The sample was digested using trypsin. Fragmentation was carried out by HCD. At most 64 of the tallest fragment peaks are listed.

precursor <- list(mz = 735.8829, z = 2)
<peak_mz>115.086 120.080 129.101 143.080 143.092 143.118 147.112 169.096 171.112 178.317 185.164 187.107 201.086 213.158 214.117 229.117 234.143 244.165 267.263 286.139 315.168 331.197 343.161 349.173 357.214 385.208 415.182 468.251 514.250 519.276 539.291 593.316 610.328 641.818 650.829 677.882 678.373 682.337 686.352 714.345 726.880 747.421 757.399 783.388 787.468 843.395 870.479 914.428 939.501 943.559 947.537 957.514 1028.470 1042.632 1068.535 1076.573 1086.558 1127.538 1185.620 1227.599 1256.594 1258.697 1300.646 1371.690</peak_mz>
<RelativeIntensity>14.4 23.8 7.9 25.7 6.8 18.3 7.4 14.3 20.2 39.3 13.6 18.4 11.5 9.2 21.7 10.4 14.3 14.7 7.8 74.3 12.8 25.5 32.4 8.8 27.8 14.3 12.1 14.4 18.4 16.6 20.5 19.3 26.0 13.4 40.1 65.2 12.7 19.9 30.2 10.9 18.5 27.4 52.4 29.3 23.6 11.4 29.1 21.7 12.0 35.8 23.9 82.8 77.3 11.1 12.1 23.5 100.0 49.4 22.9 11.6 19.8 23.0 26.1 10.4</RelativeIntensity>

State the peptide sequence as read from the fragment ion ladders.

Given a precursor m/z of 735.8829 and a charge of 2+, the neutral mass equals 1469.751 Da.

y ladder, read from the C-terminal end, beginning with water plus a proton (19.018):
y1 147.112: +128.094 = K
y2 244.165: +97.053 = P
y3 331.197: +87.032 = S
y4 468.251: +137.054 = H
y5 539.291: +71.040 = A
y6 610.328: +71.037 = A
y7 757.399: +147.071 = F
y8 870.479: +113.080 = L/I
y9 957.514: +87.035 = S
y10 1086.558: +129.044 = E
y11 1185.620: +99.062 = V
y12 1300.646: +115.026 = D
y13 1371.690: +71.044 = A
From the final y ion to the full peptide (MH+): 99.07 = V

Starting from a proton (1.007), the b series reads from the N-terminus:
b2 171.112: +170.105 = a mass that would fit A + V, or G + L/I
b3 286.139: +115.027 = D
b4 385.208: +99.069 = V
b5 514.250: +129.042 = E
b 1227.599: +713.349 = an open gap
Last b ion to whole peptide (MH+, less water): 225.15 = a mass that would fit K + P

VADVESLFAAHSPK matches; calculated mass 1469.751 Da. These steps cannot tell L from I.

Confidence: firm, 99%
Assigned peaks:
115.09 → int AA-CO
120.08 → imm F
129.10 → y1-H2O
143.08 → int AA
143.12 → a2
147.11 → y1
171.11 → b2
229.12 → int VE
244.17 → y2
286.14 → b3
331.20 → y3
357.21 → a4
385.21 → b4
415.18 → int ADVE
468.25 → y4
514.25 → b5
539.29 → y5
593.32 → y11++
610.33 → y6
641.82 → y12-H2O++
650.83 → y12++
686.35 → y13++
726.88 → parent-H2O++
757.40 → y7
870.48 → y8
939.50 → y9-H2O
957.51 → y9
1068.54 → y10-H2O
1086.56 → y10
1185.62 → y11
1227.60 → b12
1300.65 → y12
1371.69 → y13